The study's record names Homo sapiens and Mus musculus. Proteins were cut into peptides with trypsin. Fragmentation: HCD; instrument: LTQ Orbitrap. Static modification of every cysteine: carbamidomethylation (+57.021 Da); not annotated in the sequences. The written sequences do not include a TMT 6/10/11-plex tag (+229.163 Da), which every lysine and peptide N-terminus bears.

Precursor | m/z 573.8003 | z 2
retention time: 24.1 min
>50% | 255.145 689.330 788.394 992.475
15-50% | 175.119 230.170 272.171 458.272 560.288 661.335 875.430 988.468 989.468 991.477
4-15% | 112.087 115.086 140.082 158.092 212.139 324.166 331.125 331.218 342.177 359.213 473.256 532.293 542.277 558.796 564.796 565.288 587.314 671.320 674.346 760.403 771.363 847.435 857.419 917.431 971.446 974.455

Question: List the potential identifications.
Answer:
- ENSEVSPR (99%)

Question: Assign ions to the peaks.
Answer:
689.330 → b4
788.394 → b5
255.145 → y2-NH3
458.272 → y4
875.430 → b6
661.335 → a4
230.170 → intact tag
560.288 → b3
175.119 → y1
272.171 → y2
342.177 → y3-NH3
359.213 → b1
473.256 → b2
760.403 → a5
857.419 → b6-H2O
331.218 → a1
564.796 → parent-H2O++
674.346 → y6
158.092 → y1-NH3
847.435 → a6
532.293 → a3
565.288 → parent-NH3++
542.277 → b3-H2O
331.125 → int(NSE)
671.320 → b4-H2O
112.087 → imm(R-NH3)
587.314 → y5

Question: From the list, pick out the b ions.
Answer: b1, b2, b3, b4, b5 and b6.

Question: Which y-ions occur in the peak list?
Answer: y1, y2, y4, y5 and y6.

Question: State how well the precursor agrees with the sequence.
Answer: A theoretical m/z of 573.8013 puts the error at -1.7 ppm.